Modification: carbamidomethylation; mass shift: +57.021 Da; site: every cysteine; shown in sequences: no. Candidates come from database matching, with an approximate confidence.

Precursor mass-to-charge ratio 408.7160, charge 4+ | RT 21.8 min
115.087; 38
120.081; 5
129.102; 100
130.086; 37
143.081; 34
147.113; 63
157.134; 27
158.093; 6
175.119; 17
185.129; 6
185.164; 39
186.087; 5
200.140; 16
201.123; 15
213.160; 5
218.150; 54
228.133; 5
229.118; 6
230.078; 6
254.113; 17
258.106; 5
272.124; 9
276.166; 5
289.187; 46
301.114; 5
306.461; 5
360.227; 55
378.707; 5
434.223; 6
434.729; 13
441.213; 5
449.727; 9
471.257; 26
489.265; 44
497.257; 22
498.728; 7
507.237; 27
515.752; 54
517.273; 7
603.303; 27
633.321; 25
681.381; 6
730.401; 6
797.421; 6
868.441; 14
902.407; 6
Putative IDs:
1) KMKDLNANDLEAAAK - 99%
Modified residues: none
Share of listed intensity explained: 72%
Bonds covered: 8 of 14
Protein match: Large ribosomal subunit protein uL11 (rplK, B8H0P4)
Protein positions: 113-127
Observed mass: 1630.835 Da
Fragment assignments: 147.113 is y1; 218.150 is y2; 289.187 is y3; 360.227 is y4; 489.265 is y5; 130.086 is b3^3; 730.401 is b6; 515.752 is b9^2; 129.102 is y1-18; 200.140 is y2-18; 201.123 is y2-17; 471.257 is y5-18; 449.727 is b8-17^2; 507.237 is b9-17^2; 115.087 is int AA-28; 143.081 is int AA; 158.093 is int NA-28; 186.087 is int NA; 228.133 is int LN; 229.118 is int DL; 230.078 is int ND; 254.113 is int EAA-18; 272.124 is int EAA; 301.114 is int AND

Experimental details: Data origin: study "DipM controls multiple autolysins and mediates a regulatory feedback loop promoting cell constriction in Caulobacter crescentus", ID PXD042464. This sample is of Caulobacter vibrioides origin. Conditions of this sample: strain: NA1000 derivative; material: cells; extract: anti-FLAG co-immunoprecipitation after formaldehyde crosslinking. For digestion, trypsin was used. Spectra from Q Exactive Plus, fragmentation method HCD.